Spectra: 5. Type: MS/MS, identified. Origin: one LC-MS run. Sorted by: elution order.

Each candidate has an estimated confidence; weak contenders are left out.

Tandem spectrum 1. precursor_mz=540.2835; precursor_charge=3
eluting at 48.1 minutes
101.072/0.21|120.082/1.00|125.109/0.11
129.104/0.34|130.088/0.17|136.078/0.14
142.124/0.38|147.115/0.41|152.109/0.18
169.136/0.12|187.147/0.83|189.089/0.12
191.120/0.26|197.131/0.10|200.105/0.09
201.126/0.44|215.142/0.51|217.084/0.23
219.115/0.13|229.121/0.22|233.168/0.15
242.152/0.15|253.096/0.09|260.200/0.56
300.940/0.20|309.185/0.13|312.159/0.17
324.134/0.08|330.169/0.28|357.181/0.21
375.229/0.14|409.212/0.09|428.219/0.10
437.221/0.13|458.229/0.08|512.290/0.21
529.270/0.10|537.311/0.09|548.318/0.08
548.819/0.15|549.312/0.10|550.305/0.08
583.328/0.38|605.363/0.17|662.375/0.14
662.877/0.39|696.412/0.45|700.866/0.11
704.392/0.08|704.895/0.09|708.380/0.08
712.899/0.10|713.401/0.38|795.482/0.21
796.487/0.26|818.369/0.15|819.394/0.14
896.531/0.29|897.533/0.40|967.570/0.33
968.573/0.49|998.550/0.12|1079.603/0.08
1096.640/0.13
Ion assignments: 147.115 = y1 | 409.212 = y3 | 537.311 = y4 | 998.550 = y8 | 549.312 = y9^2 | 700.866 = y12^2 | 219.115 = b2 | 129.104 = y1-18 | 130.088 = y1-17 | 1079.603 = y9-18 | 191.120 = a2 | 120.082 = imm(F) | 136.078 = imm(Y)
Match: FASESVYNAIKFDK (0.90)
Chemical formula: C75H111N17O23
Theoretical neutral mass: 1617.8039 Da
Order not fixed by the main ion series: F1-A2, S3-S5, Y7-I10, F12-D13

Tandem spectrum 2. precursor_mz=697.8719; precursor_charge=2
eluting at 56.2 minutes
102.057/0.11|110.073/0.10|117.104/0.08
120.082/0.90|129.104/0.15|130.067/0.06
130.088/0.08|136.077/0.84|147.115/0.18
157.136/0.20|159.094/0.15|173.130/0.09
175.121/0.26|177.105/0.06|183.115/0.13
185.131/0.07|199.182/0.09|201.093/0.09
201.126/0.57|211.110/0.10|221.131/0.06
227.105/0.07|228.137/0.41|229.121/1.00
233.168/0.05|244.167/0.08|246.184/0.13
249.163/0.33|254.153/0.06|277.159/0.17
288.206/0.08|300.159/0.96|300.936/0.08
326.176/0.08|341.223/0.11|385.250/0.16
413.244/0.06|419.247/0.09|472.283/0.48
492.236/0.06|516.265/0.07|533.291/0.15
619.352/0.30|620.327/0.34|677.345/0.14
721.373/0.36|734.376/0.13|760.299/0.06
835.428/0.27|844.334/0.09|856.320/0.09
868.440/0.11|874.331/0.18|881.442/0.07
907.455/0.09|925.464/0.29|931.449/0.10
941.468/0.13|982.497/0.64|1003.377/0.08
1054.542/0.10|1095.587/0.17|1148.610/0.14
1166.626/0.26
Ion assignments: 147.115 = y1 | 246.184 = y2 | 472.283 = y4 | 619.352 = y5 | 734.376 = y6 | 835.428 = y7 | 982.497 = y8 | 1095.587 = y9 | 1166.626 = y10 | 229.121 = b2 | 300.159 = b3 | 413.244 = b4 | 129.104 = y1-18 | 130.088 = y1-17 | 1148.610 = y10-18 | 211.110 = b2-18 | 201.126 = a2 | 385.250 = a4 | 157.136 = int(AI-28) | 185.131 = int(AI) | 227.105 = int(PE) | 326.176 = int(PEV) | 102.057 = imm(E) | 120.082 = imm(F)
Match: VEAIFTDFPEVK (0.99)
Chemical formula: C66H99N13O20
Theoretical neutral mass: 1393.7129 Da
Order not fixed by the main ion series: V1-E2, P9-E10

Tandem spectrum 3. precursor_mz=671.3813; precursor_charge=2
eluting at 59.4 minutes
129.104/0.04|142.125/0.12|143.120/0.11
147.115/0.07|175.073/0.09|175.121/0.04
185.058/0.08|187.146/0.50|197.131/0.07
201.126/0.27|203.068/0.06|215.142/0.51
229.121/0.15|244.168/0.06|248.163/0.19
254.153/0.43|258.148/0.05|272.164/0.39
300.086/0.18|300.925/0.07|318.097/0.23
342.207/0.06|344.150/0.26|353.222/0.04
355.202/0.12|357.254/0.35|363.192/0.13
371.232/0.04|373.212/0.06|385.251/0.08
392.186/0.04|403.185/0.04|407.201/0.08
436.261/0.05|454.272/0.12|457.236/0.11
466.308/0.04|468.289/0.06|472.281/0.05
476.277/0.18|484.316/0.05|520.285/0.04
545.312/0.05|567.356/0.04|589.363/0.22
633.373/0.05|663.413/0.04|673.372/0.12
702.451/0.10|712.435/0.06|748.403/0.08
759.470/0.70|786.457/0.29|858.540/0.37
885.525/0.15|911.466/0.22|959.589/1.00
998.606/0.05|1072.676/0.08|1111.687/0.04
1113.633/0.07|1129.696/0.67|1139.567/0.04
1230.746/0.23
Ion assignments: 175.121 = y1 | 545.312 = y4 | 673.372 = y5 | 786.457 = y6 | 885.525 = y7 | 998.606 = y8 | 1113.633 = y9 | 229.121 = b2 | 344.150 = b3 | 457.236 = b4 | 201.126 = a2
Match: DLDLVLQQIER (0.90)
Chemical formula: C58H100N16O20
Theoretical neutral mass: 1340.7300 Da
Order not fixed by the main ion series: D1-L2, Q8-E10
Further peaks fit a co-eluting peptide: DSDIYDLLMEK [z=2] - 147.115 = y1 | 203.068 = b2 | 318.097 = b3 | 407.201 = y3 | 520.285 = y4 | 633.373 = y5 | 748.403 = y6 | 911.466 = y7

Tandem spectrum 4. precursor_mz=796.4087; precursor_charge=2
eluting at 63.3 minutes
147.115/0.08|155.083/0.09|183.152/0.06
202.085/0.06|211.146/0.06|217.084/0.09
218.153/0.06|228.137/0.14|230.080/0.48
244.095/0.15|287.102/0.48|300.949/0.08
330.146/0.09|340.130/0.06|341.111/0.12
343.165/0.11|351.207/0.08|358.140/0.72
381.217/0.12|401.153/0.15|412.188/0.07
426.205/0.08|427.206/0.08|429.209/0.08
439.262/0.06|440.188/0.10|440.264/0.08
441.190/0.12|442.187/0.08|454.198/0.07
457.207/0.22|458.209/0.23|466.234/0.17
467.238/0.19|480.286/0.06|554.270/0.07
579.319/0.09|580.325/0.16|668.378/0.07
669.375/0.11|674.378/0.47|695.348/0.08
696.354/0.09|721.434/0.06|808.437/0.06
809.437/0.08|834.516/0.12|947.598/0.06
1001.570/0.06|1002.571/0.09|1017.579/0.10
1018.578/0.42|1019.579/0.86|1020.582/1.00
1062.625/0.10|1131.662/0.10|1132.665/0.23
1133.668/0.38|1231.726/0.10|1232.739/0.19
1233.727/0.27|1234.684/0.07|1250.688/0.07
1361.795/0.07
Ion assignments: 147.115 = y1 | 218.153 = y2 | 381.217 = y3 | 480.286 = y4 | 721.434 = y6 | 834.516 = y7 | 947.598 = y8 | 1062.625 = y9 | 1250.688 = y11 | 674.378 = y12^2 | 217.084 = a2
Match: DEPGMDILQIVYAK (0.90)
Chemical formula: C71H114N16O23S
Theoretical neutral mass: 1590.7963 Da
Order not fixed by the main ion series: D1-E2, G4-M5, Q9-I10

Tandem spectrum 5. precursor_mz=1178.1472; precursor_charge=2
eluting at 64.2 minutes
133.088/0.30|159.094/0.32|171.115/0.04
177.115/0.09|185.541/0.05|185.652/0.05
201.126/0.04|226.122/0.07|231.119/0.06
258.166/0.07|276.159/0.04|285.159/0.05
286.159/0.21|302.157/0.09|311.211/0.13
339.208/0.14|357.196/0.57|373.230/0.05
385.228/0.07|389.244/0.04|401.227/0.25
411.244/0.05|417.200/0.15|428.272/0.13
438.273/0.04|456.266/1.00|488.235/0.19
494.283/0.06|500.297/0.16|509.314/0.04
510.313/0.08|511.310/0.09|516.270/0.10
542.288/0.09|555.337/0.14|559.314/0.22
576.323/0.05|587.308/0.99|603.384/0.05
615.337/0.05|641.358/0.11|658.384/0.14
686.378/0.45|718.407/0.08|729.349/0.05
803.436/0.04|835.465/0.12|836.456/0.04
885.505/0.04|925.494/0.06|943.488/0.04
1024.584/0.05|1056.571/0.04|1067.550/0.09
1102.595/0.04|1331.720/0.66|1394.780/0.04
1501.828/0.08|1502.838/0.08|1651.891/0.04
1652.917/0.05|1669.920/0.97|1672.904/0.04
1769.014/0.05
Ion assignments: 276.159 = y2 | 389.244 = y3 | 603.384 = y5 | 718.407 = y6 | 1331.720 = y12 | 1501.828 = y14 | 1669.920 = y16 | 835.465 = y16^2 | 171.115 = b2 | 357.196 = b3 | 456.266 = b4 | 587.308 = b5 | 686.378 = b6 | 1024.584 = b10 | 836.456 = b8-18 | 428.272 = a4 | 559.314 = a5 | 658.384 = a6 | 226.122 = int(PAG) | 231.119 = int(VM) | 258.166 = int(VW-28) | 286.159 = int(VW) | 339.208 = int(PAGI) | 385.228 = int(VWV) | 417.200 = int(WVM) | 516.270 = int(VWVM) | 159.094 = imm(W) | 1502.838 = y14 isotope
Match: AVWVMVPAGIPTNSTIDTLIEK (0.90)
Chemical formula: C107H175N25O32S
Theoretical neutral mass: 2354.2556 Da
Order not fixed by the main ion series: A1-V2, P7-A8, G9-I10, P11-I16, T18-L19, E21-K22

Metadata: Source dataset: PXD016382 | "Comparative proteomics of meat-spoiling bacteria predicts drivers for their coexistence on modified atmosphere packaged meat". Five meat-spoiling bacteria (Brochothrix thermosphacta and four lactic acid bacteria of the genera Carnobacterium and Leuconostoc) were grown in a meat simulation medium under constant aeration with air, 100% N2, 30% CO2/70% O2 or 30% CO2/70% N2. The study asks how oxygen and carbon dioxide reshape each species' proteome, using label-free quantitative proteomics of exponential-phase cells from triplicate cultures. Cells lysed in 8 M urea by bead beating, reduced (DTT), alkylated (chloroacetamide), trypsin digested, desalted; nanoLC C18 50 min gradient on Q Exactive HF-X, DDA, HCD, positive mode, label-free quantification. Recorded for this sample: material: bacterial cells; medium: meat simulation medium; time: exponential growth phase. Proteins were subjected to digestion with trypsin. Instrument and fragmentation method: Q Exactive HF-X, HCD.